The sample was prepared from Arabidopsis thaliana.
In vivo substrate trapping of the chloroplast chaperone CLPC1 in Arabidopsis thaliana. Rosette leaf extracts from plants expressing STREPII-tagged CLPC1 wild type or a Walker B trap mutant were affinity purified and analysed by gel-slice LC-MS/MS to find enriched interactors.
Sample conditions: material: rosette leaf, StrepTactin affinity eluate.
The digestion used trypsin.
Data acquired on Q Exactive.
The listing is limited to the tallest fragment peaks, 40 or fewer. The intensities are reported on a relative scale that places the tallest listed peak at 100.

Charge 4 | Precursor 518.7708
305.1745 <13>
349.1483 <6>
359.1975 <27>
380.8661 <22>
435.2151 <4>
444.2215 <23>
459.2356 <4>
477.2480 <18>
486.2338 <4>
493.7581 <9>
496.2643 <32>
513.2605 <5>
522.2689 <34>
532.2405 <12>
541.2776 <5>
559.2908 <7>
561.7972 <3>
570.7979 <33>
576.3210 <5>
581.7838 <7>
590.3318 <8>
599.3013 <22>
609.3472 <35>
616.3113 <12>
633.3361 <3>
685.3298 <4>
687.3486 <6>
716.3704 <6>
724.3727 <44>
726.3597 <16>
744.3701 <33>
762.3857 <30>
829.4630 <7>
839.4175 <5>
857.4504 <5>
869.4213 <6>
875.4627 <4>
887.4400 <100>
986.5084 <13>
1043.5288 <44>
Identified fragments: 496.2643 (y4), 609.3472 (y5), 305.1745 (y5 2+), 724.3727 (y6), 887.4400 (y7), 444.2215 (y7 2+), 986.5084 (y8), 493.7581 (y8 2+), 1043.5288 (y9), 522.2689 (y9 2+), 570.7979 (y10 2+), 380.8661 (y10 3+), 599.3013 (y11 2+), 762.3857 (b8), 875.4627 (b9), 869.4213 (y7-H2O), 435.2151 (y7-H2O 2+), 513.2605 (y9-H2O 2+), 561.7972 (y10-H2O 2+), 559.2908 (b5-H2O), 616.3113 (b6-H2O), 687.3486 (b7-H2O), 744.3701 (b8-H2O), 532.2405 (internal PGVYD)
Leading candidate: EGVKYGAGIGPGVYDIHSPR (high)
Mods: none
Calculated mass: 2071.0487 Da
Mass error: +2.6 ppm
Intensity explained: 81%
Bond coverage: 9 of 19
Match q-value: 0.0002
Neutral mass: 2071.054 Da
Stretches of unproven order: E1-G8, H17-R20